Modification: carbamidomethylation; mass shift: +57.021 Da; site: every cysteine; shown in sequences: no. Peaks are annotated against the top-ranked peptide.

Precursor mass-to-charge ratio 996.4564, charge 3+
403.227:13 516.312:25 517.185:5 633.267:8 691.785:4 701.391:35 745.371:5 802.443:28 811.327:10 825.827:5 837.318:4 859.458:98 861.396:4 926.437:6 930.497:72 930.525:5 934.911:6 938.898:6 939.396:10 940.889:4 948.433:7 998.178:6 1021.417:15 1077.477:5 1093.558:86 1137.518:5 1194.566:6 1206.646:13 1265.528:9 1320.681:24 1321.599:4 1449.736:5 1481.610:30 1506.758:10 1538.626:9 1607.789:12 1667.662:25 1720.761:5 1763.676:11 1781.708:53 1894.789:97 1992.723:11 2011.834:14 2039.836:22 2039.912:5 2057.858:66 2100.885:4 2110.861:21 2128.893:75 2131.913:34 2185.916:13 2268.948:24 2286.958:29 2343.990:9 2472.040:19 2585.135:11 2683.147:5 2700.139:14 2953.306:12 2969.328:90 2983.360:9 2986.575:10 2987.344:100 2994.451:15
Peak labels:
prec: 2987.344
y8: 859.458
b16: 1894.789
y10: 1093.558
b18: 2128.893
y9: 930.497
b17: 2057.858
b15: 1781.708
y6: 701.391
b12: 1481.610
b20: 2286.958
y7: 802.443
b14: 1667.662
y4: 516.312
y12: 1320.681
b20-H2O: 2268.948
b17-H2O: 2039.836
b18-H2O: 2110.861
b22: 2472.040
b24: 2700.139
y11: 1206.646
y3: 403.227
b19: 2185.916
y15: 1607.789
b23: 2585.135
b6: 811.327
b16-NH3++: 939.396
y14: 1506.758
b13: 1538.626
b10: 1265.528
b21: 2343.990
b10++: 633.267
y17++: 926.437
b16-H2O++: 938.898
y21-NH3++: 1137.518
y13: 1449.736
y14-NH3++: 745.371
b14-NH3++: 825.827
b24-NH3: 2683.147
a18: 2100.885
Likeliest peptide: CVWNHNPDLEDTGENLYAGTGQLDLR
Assignment confidence: confident
Close rivals: n/a
Mass error: -1.4 ppm
Cleavages seen: 17 of 25
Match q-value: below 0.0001
From protein: SCP domain-containing protein (A0A8C9XH46)
Protein positions: 116-141
Residues whose order the peaks leave open: C1-N6, P7-L9, L25-R26

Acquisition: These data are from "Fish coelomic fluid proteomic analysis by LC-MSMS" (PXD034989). Peptides were produced with trypsin as the protease. Acquired on timsTOF Pro.